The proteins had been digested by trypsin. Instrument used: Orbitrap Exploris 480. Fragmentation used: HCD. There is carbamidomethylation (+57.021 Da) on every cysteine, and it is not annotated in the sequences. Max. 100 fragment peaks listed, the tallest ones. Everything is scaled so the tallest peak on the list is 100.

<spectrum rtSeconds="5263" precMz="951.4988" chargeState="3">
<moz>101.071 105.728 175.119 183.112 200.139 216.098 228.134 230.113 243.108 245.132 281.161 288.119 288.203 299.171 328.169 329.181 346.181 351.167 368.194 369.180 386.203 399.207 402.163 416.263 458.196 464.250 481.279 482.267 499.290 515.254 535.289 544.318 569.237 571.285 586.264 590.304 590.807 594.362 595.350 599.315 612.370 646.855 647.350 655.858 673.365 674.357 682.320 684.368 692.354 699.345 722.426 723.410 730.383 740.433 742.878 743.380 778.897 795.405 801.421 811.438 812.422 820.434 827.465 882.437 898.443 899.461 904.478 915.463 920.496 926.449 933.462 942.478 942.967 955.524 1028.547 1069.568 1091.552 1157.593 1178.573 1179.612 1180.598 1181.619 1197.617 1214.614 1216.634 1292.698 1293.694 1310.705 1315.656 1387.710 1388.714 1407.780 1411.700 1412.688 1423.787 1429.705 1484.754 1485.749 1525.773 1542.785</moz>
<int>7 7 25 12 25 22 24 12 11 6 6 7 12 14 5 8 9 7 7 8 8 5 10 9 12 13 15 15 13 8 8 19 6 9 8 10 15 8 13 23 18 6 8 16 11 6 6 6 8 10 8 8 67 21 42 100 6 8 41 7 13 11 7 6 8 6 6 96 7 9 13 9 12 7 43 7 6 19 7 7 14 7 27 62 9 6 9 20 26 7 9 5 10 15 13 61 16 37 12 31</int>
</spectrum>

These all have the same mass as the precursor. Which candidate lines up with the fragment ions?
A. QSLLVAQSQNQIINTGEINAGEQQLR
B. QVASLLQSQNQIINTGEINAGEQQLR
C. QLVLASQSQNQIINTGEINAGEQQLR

Pick B, QVASLLQSQNQIINTGEINAGEQQLR.

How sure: very high, 99%
Peak labels:
y1 +R: 175.12
y2 +L: 288.20
y3 +Q: 416.26
y4 +Q: 544.32
y5 +E: 673.37
y6 +G: 730.38
y7 +A: 801.42
y8 +N: 915.46
y9 +I: 1028.55
y10 +E: 1157.59
y11 +G: 1214.61
y12 +T: 1315.66
y13 +N: 1429.71
y14 +I: 1542.79
b2 +QV: 228.13
b3 +A: 299.17
b4 +S: 386.20
b5 +L: 499.29
b6 +L: 612.37
b7 +Q: 740.43
b8 +S: 827.47
b9 +Q: 955.52
b10 +N: 1069.57
b11 +Q: 1197.62
b12 +I: 1310.71
b13 +I: 1423.79
y8-NH3: 898.44
y13-H2O: 1411.70
y13-NH3: 1412.69
y14-NH3: 1525.77
b3-H2O: 281.16
b4-H2O: 368.19
b4-NH3: 369.18
b5-H2O: 481.28
b5-NH3: 482.27
b6-H2O: 594.36
b6-NH3: 595.35
b7-H2O: 722.43
b7-NH3: 723.41
b11-H2O: 1179.61
b11-NH3: 1180.60
b12-H2O: 1292.70
a1: 101.07
a2: 200.14
int QS: 216.10
int QN: 243.11
int TGE: 288.12
int LQS: 329.18
int NTGE: 402.16
int QSQN: 458.20
b12-H2O isotope: 1293.69